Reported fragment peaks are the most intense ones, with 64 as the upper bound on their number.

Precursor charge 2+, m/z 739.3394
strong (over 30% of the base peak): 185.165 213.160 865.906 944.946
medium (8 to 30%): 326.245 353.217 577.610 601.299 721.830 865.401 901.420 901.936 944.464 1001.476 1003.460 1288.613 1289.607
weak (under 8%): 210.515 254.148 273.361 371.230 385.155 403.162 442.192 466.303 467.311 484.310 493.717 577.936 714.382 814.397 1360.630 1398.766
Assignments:
601.299,y5
714.382,y6
944.464,y8
403.162,b3
385.155,b3-18
Peptide call: ESWMTELPPEMK [fairly high, 90%]
Modifications: none | Monoisotopic mass: 1476.6629 Da | Mass error: +0.9 ppm | Cleavages seen: 4 of 11 | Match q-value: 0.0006 | Source protein: GPALPP motifs-containing protein 1 (GPALPP1, Q8IXQ4) | Neutral mass: 1476.664 Da | Order not shown by the fragments: E1-W3, T5-E6, P8-K12

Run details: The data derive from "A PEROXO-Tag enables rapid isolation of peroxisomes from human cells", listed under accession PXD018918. Sample species: Homo sapiens. Conditions of this sample: strain: HEK293T; material: whole-cell lysate; extract: none (whole-cell digest); pool: Control-PEROXO and HA-PEROXO cells combined, high pH fractionated. The protein sample was treated with trypsin for digestion. Instrument used: Q Exactive HF-X.